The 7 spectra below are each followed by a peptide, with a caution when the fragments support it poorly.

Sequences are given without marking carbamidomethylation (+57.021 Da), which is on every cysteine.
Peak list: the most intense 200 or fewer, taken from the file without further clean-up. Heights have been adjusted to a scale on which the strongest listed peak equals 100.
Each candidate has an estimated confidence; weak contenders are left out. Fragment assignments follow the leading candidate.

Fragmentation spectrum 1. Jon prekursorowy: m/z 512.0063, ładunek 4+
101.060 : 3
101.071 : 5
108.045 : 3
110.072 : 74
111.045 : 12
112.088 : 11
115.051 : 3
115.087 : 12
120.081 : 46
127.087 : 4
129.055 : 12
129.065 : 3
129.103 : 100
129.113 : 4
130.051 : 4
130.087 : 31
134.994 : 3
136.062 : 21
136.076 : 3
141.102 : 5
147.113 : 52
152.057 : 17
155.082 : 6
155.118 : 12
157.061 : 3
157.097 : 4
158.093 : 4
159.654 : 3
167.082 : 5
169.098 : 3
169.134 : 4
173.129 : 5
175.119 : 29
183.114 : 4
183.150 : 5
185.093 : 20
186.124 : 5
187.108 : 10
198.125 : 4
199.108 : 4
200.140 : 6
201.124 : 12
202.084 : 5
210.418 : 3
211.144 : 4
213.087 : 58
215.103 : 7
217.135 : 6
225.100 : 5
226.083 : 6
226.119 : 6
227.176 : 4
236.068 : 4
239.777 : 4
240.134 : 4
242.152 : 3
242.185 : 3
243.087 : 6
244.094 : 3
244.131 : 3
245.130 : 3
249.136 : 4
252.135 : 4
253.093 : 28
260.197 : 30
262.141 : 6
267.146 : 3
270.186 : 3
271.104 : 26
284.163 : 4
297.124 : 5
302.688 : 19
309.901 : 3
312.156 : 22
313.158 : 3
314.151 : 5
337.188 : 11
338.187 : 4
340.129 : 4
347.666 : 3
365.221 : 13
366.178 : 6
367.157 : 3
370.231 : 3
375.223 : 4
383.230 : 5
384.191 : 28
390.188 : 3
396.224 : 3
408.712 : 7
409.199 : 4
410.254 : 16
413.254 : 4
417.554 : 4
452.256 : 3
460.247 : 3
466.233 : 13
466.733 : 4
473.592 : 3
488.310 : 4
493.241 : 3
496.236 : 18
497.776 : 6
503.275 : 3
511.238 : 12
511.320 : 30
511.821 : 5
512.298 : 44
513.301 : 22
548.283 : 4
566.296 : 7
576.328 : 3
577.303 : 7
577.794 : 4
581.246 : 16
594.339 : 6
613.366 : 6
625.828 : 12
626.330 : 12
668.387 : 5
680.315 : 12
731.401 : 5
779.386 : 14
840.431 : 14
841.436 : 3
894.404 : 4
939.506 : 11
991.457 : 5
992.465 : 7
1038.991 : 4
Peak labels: immonium H at 110.072; immonium R-NH3 at 112.088; y1-H2O at 129.103; immonium R at 129.113; y1-NH3 at 130.087; y1 at 147.113; b2 at 202.084; y2-H2O at 242.185; y2 at 260.197; b3-H3PO4 at 271.104; internal-PDV at 312.156; internal-PDV iso1 at 313.158; internal-HDL at 366.178; y3 at 375.223; b4-H3PO4 at 384.191; y11 3+ at 417.554; y10 2+ at 577.303; y11 2+ at 625.828; y11 2+ iso1 at 626.330; y5 at 668.387; y7 at 840.431; y7 iso1 at 841.436; y8 at 939.506
Proposed peptides:
1) NSS[+79.9663]LLSLPDVVGDRHDLK (more likely than not)
2) NSSLLS[+79.9663]LPDVVGDRHDLK (less likely)
3) NS[+79.9663]SLLSLPDVVGDRHDLK (less likely)

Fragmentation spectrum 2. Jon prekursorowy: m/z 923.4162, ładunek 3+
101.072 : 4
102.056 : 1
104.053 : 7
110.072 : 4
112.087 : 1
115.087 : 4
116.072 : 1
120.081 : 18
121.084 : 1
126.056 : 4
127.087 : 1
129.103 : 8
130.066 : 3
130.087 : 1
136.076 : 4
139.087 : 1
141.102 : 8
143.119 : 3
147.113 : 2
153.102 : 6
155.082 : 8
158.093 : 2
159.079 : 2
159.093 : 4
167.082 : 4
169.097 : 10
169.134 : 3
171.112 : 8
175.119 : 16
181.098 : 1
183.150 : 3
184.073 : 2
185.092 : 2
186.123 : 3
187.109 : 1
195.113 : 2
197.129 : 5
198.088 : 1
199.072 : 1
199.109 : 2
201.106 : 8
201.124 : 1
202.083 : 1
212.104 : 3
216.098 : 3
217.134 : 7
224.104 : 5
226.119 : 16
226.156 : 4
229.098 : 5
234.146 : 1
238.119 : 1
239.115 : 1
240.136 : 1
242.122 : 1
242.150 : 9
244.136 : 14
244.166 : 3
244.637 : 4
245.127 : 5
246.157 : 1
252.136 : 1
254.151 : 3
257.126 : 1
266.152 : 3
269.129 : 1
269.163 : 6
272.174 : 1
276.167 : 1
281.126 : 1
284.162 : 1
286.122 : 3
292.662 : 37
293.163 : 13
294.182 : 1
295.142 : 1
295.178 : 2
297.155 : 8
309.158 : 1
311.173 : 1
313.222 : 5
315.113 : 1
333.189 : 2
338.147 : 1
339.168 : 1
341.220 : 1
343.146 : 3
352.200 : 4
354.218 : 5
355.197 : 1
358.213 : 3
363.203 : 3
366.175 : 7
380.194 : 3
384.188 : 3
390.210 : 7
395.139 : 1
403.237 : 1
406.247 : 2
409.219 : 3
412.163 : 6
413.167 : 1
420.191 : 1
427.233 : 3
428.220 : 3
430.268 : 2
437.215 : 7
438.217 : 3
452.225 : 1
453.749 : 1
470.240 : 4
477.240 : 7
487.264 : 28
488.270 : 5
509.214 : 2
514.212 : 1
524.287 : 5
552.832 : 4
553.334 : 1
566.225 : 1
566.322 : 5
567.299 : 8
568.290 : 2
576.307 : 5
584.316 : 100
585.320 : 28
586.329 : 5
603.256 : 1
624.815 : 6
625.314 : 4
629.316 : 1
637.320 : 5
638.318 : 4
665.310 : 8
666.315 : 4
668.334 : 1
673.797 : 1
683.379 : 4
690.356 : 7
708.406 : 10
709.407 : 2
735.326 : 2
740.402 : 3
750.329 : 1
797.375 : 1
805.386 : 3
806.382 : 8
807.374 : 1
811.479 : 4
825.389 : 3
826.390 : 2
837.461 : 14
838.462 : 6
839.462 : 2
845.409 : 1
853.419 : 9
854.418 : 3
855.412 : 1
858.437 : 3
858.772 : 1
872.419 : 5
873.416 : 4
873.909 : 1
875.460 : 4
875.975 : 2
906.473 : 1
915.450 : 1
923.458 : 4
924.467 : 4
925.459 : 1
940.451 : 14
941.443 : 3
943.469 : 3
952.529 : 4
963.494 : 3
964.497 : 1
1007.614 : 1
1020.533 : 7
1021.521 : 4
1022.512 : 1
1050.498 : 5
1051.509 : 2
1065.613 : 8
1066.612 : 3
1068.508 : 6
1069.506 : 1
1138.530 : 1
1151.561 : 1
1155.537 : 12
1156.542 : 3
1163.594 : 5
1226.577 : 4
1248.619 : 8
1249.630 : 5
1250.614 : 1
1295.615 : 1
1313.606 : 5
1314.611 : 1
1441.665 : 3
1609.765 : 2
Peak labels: immonium M at 104.053; immonium R-NH3 at 112.087; immonium F at 120.081; immonium F iso1 at 121.084; internal-PG-CO at 127.087; a2 at 143.119; b2-H2O at 153.102; internal-PG at 155.082; y1-NH3 at 158.093; immonium W at 159.093; internal-VS-H2O at 169.097; internal-VP-CO at 169.134; b2 at 171.112; y1 at 175.119; internal-SGG-H2O at 184.073; internal-VS at 187.109; internal-PP at 195.113; internal-VP at 197.129; internal-GSA-H2O at 198.088; internal-SGG at 202.083; internal-GSA at 216.098; b3 at 242.150; y5 2+ at 244.136; y5 2+ iso1 at 244.637; y2 at 246.157; internal-PPG at 252.136; internal-PGV at 254.151; internal-GMP at 286.122; y6 2+ at 292.662; y6 2+ iso1 at 293.163; internal-VPP at 294.182; a4 at 313.222; y3 at 333.189; internal-PPGS at 339.168; b4 at 341.220; internal-PMGG at 343.146; y4 at 390.210; y10-H3PO4 2+ at 453.749; y5-NH3 at 470.240; y5 at 487.264; y5 iso1 at 488.270; b7-H2O at 524.287; y6-NH3 at 567.299; y6 at 584.316; y6 iso1 at 585.320; y6 iso2 at 586.329; y14-H3PO4 2+ at 624.815; y14-H3PO4 2+ iso1 at 625.314; b8 at 629.316; b9-H2O at 668.334; y14 2+ at 673.797; y7 at 683.379; y8 at 740.402; y9 at 837.461; y9 iso1 at 838.462; y9 iso2 at 839.462; b10 at 872.419; b10 iso1 at 873.416; y10-H3PO4 at 906.473; b11-H2O at 925.459; b11 at 943.469; y11-H3PO4 at 963.494; y11-H3PO4 iso1 at 964.497; y12-H3PO4 at 1020.533; y13-H3PO4 at 1151.561; y14-H3PO4 at 1248.619; y14-H3PO4 iso1 at 1249.630
Proposed peptides:
1) LGAVSGGSGWAFGSGMPMGGS[+79.9663]PGVPPGSAR (highly likely)

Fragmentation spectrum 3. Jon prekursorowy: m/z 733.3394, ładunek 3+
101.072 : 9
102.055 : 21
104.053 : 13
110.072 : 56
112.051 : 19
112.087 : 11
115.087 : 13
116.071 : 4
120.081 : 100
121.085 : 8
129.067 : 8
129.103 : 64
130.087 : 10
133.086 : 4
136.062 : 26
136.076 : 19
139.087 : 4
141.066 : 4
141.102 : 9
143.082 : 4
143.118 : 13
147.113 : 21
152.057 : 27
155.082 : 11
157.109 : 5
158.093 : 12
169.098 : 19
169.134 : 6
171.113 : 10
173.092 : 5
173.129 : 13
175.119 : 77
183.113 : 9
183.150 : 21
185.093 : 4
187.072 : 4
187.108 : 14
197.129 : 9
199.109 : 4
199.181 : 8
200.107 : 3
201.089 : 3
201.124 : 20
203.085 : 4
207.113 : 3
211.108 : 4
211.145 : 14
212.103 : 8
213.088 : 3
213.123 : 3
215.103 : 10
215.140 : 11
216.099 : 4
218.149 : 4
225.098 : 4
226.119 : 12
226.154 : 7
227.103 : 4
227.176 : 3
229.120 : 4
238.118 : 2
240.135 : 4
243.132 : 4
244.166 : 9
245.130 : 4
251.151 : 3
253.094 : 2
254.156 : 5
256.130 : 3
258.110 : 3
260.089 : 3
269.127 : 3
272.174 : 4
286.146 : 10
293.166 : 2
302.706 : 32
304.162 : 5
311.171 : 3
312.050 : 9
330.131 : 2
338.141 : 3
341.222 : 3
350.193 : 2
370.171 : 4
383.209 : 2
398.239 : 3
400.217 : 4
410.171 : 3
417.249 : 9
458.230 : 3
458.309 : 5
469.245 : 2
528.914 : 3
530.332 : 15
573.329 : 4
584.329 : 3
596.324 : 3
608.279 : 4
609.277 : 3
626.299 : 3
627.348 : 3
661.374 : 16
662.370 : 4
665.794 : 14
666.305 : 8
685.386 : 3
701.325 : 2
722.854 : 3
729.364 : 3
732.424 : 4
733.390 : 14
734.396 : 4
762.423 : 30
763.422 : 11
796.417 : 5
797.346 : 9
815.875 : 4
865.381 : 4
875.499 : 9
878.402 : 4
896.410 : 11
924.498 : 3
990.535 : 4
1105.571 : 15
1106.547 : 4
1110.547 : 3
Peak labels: immonium E at 102.055; immonium M at 104.053; immonium R-NH3 at 112.087; y1-H2O at 157.109; y1-NH3 at 158.093; y1 at 175.119; internal-PTG-H2O at 238.118; internal-PTG at 256.130; b3 at 260.089; y2 at 304.162; internal-VDD at 330.131; internal-PTGN at 370.171; y3-NH3 at 400.217; y3 at 417.249; internal-PTGNV at 469.245; y4 at 530.332; y5 at 661.374; y13-NH3 2+ at 729.364; y6 at 762.423; y6 iso1 at 763.422; b9-H3PO4 at 797.346; y7 at 875.499; b10-H3PO4 at 896.410; y8 at 990.535; y9 at 1105.571
Proposed peptides:
1) DGSVS[+79.9663]PTGNVVDDLTMLLER (highly likely)

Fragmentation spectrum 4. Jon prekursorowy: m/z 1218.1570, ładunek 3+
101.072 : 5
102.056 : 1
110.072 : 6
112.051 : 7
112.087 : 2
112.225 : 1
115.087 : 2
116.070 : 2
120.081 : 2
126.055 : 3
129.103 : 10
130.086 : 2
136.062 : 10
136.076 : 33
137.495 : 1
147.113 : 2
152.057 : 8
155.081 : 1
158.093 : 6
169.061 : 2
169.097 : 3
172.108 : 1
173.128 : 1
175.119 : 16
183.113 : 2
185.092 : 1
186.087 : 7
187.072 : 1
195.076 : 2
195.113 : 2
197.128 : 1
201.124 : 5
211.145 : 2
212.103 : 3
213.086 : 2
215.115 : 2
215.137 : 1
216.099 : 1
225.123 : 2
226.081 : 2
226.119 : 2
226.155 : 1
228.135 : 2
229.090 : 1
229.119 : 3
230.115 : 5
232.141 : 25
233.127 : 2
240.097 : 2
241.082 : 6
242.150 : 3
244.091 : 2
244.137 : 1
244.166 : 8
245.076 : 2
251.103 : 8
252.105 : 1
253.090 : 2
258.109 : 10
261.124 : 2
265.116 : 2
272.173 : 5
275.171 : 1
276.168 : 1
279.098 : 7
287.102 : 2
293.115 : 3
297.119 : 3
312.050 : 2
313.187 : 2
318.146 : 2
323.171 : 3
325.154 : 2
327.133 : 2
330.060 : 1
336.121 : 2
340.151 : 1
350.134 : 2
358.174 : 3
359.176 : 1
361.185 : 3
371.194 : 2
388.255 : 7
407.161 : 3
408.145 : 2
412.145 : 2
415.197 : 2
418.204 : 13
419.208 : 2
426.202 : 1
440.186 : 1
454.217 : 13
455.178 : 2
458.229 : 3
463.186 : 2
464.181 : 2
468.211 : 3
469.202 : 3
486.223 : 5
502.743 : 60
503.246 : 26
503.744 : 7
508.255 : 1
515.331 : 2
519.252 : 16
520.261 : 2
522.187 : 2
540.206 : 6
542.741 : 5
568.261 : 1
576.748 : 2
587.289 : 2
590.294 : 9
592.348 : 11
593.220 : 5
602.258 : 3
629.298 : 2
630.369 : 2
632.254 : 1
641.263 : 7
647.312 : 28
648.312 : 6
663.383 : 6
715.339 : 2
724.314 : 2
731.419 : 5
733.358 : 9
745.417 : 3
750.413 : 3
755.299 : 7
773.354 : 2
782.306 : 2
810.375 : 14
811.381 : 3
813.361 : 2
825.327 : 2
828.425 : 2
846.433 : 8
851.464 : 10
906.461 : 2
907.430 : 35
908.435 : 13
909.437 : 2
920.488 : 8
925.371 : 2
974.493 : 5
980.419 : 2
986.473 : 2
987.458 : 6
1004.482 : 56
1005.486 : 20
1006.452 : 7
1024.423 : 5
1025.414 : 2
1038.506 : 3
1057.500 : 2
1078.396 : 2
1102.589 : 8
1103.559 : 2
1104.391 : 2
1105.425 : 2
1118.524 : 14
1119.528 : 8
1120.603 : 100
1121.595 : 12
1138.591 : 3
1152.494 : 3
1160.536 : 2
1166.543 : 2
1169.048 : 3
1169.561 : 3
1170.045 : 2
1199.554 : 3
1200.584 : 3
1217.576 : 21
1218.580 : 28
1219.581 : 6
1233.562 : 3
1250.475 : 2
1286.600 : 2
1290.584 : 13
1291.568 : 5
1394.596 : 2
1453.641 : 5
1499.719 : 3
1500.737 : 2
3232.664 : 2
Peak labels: immonium Q at 101.072; immonium E at 102.056; immonium H at 110.072; immonium R-NH3 at 112.087; immonium Y at 136.076; y1-NH3 at 158.093; internal-GE-H2O at 169.061; internal-TV-CO at 173.128; y1 at 175.119; internal-TV-H2O at 183.113; internal-NA at 186.087; internal-GE at 187.072; internal-PP at 195.113; internal-TV at 201.124; internal-NP at 212.103; y2-NH3 at 215.115; internal-TN at 216.099; internal-EN-H2O at 226.081; internal-VQ at 228.135; internal-LD at 229.119; internal-GAT at 230.115; y2 at 232.141; internal-PY-CO at 233.127; internal-QE-H2O at 240.097; internal-EN at 244.091; internal-DY-CO at 251.103; internal-DY-CO iso1 at 252.105; internal-QE at 258.109; internal-PY at 261.124; internal-DY at 279.098; internal-GDN at 287.102; internal-YE at 293.115; internal-PYG at 318.146; internal-DNP at 327.133; internal-DYG at 336.121; internal-ADY at 350.134; internal-PPY at 358.174; internal-PPY iso1 at 359.176; y3 at 361.185; internal-QEL at 371.194; internal-PPYG at 415.197; y4 at 418.204; y4 iso1 at 419.208; y9 2+ at 454.217; internal-TVQE at 458.229; b9-H3PO4 2+ at 463.186; internal-NADY at 464.181; internal-QELD at 486.223; y10 2+ at 502.743; y10 2+ iso1 at 503.246; y10 2+ iso2 at 503.744; y5 at 519.252; b5-H2O at 522.187; b5 at 540.206; b11-H3PO4 2+ at 576.748; y6 at 590.294; y7-H2O at 629.298; b6 at 641.263; y7 at 647.312; y7 iso1 at 648.312; b7 at 755.299; y8 at 810.375; y8 iso1 at 811.381; y9 at 907.430; y9 iso1 at 908.435; y9 iso2 at 909.437; b9-H3PO4 at 925.371; y10-H2O at 986.473; y10-NH3 at 987.458; y10 at 1004.482; y10 iso1 at 1005.486; b10-H3PO4 at 1024.423; b10-H2O at 1104.391; y11 at 1118.524; y11 iso1 at 1119.528; b11-H3PO4 at 1152.494; y12 at 1233.562; b11 at 1250.475; y13 at 1290.584; y14 at 1453.641
Proposed peptides:
1) TGEHDTNS[+79.9663]TVQELDYENADYGDNPPYGATGEGR (more likely than not)
2) TGEHDTNST[+79.9663]VQELDYENADYGDNPPYGATGEGR (less likely)

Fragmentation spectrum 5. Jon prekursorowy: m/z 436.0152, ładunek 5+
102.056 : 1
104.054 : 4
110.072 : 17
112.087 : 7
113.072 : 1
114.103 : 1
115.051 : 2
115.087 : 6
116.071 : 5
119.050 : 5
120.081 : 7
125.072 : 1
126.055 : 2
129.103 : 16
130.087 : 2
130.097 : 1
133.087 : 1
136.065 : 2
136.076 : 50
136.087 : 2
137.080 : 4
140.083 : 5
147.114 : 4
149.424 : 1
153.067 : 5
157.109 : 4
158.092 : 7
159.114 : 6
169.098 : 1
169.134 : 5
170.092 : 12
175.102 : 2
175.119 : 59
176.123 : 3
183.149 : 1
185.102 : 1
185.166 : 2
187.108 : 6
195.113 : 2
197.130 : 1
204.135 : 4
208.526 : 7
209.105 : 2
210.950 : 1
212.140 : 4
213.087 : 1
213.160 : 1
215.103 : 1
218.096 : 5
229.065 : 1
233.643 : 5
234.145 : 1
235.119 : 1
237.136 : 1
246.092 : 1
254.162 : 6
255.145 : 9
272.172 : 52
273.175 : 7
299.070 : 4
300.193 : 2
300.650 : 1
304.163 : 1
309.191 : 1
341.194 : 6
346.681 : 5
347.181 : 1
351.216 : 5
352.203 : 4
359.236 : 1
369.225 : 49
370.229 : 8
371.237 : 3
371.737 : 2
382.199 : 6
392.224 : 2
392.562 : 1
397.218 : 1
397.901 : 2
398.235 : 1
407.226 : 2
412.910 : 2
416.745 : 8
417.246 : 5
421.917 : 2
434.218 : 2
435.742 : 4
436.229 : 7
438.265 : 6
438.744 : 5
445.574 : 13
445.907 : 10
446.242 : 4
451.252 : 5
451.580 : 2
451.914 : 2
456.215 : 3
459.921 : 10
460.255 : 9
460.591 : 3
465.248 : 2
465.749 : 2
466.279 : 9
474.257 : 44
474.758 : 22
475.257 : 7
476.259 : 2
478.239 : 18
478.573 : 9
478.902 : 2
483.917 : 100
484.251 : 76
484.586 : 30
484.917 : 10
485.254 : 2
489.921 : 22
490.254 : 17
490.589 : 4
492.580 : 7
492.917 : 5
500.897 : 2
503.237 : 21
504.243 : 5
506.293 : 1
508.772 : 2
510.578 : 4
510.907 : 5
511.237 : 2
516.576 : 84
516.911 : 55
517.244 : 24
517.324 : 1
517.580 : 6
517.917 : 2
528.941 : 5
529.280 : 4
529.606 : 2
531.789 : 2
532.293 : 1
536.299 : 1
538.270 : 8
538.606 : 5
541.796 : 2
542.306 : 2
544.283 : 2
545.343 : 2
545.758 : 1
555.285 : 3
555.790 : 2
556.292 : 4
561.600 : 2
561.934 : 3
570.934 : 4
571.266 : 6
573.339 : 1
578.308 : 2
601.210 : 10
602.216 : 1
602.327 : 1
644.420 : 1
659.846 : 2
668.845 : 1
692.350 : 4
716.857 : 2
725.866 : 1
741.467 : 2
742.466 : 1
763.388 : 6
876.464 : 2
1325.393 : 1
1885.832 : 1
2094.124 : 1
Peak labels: immonium R-NH3 at 112.087; b2 at 115.051; immonium Y at 136.076; immonium Y iso1 at 137.080; y1-H2O at 157.109; y1-NH3 at 158.092; y1 at 175.119; y1 iso1 at 176.123; internal-PP at 195.113; y4 2+ at 233.643; y4 2+ iso1 at 234.145; y2-H2O at 254.162; y2-NH3 at 255.145; y2 at 272.172; y2 iso1 at 273.175; b6-H3PO4 2+ at 300.650; y3-H2O at 351.216; y3-NH3 at 352.203; y3 at 369.225; y3 iso1 at 370.229; b4 at 434.218; y4 at 466.279; b12 3+ at 478.239; b12 3+ iso1 at 478.573; b5-H3PO4 at 503.237; b5-H3PO4 iso1 at 504.243; b13 3+ at 516.576; b13 3+ iso1 at 516.911; b13 3+ iso2 at 517.244; b13 3+ iso3 at 517.580; b9-NH3 2+ at 545.758; b14 3+ at 570.934; b14 3+ iso1 at 571.266; b5 at 601.210; b5 iso1 at 602.216; b12 2+ at 716.857
Proposed peptides:
1) GGYRS[+79.9663]PPRRPIDDYPPPR (almost certain)

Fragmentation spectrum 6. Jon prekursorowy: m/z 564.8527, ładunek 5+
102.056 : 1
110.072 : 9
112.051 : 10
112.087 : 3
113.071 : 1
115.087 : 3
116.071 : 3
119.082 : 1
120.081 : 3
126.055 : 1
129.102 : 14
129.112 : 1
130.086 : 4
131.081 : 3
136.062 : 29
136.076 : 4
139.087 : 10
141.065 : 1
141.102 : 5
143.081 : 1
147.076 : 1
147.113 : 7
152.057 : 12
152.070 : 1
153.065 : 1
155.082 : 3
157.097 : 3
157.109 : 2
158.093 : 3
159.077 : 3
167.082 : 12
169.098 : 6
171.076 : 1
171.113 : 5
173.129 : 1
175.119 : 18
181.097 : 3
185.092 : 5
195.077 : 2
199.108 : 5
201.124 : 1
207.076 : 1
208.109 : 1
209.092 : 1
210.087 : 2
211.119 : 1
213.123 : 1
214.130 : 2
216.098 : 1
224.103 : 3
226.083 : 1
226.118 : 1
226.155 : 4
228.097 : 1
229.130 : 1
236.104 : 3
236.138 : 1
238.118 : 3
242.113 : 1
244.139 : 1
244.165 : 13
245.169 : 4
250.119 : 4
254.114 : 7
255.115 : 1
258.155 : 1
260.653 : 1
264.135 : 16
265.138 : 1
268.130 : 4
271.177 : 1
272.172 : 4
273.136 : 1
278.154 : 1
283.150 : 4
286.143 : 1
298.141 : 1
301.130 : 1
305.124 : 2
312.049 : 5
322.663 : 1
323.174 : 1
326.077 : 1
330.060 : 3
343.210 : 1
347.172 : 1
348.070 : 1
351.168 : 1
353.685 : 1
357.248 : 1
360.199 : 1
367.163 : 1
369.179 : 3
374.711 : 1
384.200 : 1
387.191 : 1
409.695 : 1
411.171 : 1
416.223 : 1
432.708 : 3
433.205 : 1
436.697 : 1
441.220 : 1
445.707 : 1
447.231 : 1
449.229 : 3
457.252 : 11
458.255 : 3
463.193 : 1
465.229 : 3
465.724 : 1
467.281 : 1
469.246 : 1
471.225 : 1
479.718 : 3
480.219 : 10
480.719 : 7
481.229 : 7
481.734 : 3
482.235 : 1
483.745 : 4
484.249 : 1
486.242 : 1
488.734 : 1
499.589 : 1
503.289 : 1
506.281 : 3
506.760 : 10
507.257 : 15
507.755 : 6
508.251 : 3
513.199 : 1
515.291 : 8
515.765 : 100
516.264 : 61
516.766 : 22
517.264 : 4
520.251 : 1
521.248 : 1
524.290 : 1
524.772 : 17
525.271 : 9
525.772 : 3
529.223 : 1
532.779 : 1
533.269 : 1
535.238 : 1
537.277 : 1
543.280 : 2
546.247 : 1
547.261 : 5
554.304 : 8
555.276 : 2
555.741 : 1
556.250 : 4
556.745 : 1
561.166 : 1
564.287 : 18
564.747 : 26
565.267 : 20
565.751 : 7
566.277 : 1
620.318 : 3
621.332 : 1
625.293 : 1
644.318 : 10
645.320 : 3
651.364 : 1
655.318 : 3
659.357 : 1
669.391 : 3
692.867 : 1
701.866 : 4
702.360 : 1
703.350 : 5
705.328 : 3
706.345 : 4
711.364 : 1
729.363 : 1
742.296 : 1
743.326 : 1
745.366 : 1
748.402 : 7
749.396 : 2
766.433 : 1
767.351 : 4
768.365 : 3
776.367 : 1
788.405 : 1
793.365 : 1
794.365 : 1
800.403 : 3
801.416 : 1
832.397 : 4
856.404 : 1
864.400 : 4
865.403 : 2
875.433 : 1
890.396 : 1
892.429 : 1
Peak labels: immonium R-NH3 at 112.087; immonium R at 129.112; a2 at 131.081; b2-H2O at 141.065; y1-H2O at 157.109; y1-NH3 at 158.093; b2 at 159.077; y1 at 175.119; b3-H3PO4 at 228.097; y5 2+ at 229.130; b3 at 326.077; y4 at 360.199; y8 2+ at 374.711; y5 at 457.252; y5 iso1 at 458.255; y6-NH3 at 537.277; y6 at 554.304; y7 at 651.364; y15-H3PO4 2+ at 701.866; y8 at 748.402; y27 3+ at 832.397
Proposed peptides:
1) ASS[+79.9663]PSSPPAGGSTGVSSARPSS[+79.9663]PPPPGGAR (less likely)
2) ASSPSS[+79.9663]PPAGGSTGVSSARPSS[+79.9663]PPPPGGAR (less likely)

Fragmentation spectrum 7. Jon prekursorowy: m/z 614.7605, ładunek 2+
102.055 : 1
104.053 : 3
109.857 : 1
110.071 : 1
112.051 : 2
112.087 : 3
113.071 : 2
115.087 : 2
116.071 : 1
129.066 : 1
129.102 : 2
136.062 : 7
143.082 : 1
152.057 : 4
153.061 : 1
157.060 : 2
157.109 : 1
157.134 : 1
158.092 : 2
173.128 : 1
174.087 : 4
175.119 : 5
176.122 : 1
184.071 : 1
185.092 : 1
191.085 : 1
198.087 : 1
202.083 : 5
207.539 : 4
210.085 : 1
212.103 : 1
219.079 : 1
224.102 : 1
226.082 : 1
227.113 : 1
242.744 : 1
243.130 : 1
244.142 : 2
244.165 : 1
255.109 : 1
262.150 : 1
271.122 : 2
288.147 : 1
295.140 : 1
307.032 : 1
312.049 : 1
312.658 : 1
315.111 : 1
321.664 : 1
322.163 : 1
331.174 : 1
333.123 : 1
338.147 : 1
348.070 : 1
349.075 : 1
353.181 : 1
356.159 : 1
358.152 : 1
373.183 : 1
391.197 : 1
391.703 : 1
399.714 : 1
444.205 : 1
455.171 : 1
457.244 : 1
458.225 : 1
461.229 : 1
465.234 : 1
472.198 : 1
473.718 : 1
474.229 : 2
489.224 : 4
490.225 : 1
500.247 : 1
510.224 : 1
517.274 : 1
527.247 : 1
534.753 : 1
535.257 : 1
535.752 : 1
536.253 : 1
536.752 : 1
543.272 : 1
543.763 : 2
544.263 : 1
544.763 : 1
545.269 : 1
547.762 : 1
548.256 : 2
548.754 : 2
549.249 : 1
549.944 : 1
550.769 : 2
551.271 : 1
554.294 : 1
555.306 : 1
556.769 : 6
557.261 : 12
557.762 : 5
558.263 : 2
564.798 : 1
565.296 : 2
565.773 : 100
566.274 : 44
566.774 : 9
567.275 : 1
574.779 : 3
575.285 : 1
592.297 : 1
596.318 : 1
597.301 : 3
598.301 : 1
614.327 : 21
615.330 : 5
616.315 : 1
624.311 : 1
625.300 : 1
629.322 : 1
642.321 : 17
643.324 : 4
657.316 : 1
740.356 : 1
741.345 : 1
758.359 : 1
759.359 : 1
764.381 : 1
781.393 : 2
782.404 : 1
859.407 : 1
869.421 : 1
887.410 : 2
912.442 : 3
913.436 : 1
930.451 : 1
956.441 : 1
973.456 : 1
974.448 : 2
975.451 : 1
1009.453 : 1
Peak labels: immonium E at 102.055; immonium M at 104.053; immonium R-NH3 at 112.087; y1-H2O at 157.109; y1-NH3 at 158.092; a2 at 174.087; y1 at 175.119; y1 iso1 at 176.122; b2-H2O at 184.071; internal-SM-CO at 191.085; b2 at 202.083; internal-SM at 219.079; y2-H3PO4 at 244.142; internal-MR at 288.147; b3-H2O at 315.111; y6-H3PO4 2+ at 321.664; y6-H3PO4 2+ iso1 at 322.163; b3 at 333.123; y3-H3PO4 at 373.183; y7-H3PO4 2+ at 399.714; b8 2+ at 444.205; a4 at 461.229; y8-H3PO4 2+ at 465.234; b4-NH3 at 472.198; y4-H3PO4 at 474.229; b4 at 489.224; b4 iso1 at 490.225; y5-H3PO4 at 545.269; precursor-H3PO4 2+ at 565.773; precursor-H3PO4 2+ iso1 at 566.274; precursor-H3PO4 2+ iso2 at 566.774; precursor-H3PO4 2+ iso3 at 567.275; a6 at 629.322; y6-H3PO4 at 642.321; y6-H3PO4 iso1 at 643.324; b6 at 657.316; b7-H2O at 740.356; b7-NH3 at 741.345; b7 at 758.359; b7 iso1 at 759.359; a8 at 859.407; b8 at 887.410; b9-H3PO4 at 956.441
Proposed peptides:
1) NSMRPATES[+79.9663]R (almost certain)

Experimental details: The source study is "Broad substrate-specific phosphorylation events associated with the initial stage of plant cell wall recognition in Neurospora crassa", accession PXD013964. The material is from Neurospora crassa. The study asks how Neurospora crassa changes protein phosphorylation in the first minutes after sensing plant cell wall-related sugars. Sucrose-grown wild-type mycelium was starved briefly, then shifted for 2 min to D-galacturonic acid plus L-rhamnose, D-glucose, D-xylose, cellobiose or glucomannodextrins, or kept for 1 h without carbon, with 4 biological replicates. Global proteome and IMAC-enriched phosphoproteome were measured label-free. enzyme=trypsin. Run on Q Exactive.